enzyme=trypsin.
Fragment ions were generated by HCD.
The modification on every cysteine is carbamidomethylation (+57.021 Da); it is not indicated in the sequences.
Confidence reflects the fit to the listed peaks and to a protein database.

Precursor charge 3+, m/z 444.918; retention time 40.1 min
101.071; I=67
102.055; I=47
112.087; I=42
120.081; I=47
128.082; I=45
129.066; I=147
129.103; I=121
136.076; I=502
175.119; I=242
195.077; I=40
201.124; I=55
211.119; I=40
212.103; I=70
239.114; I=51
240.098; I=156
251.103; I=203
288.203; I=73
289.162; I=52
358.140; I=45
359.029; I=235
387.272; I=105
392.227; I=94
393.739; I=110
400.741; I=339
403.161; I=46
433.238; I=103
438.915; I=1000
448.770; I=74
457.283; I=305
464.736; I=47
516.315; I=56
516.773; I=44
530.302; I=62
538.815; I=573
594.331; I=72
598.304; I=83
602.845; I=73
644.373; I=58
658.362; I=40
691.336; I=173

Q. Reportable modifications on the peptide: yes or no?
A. No modifications to list.

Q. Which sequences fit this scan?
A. QQYLRQEVLR (confidence 99%)

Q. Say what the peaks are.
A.
101.071 → a1
102.055 → immonium E
112.087 → immonium R-NH3
136.076 → immonium Y
175.119 → y1
239.114 → b2-H2O
240.098 → b2-NH3
288.203 → y2
387.272 → y3
392.227 → y6-NH3++
400.741 → y6++
403.161 → b3-NH3
438.915 → p-H2O+++
448.770 → y7-NH3++
457.283 → y7++
464.736 → b7-H2O++
516.315 → y4
530.302 → y8-NH3++
538.815 → y8++
594.331 → y9-NH3++
602.845 → y9++
644.373 → y5

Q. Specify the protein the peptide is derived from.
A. Synaptosomal-associated protein 29 (SNAP29, O95721), residues 42 to 51.

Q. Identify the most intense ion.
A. m/z 438.915 = p-H2O+++; the whole peptide after loss of water.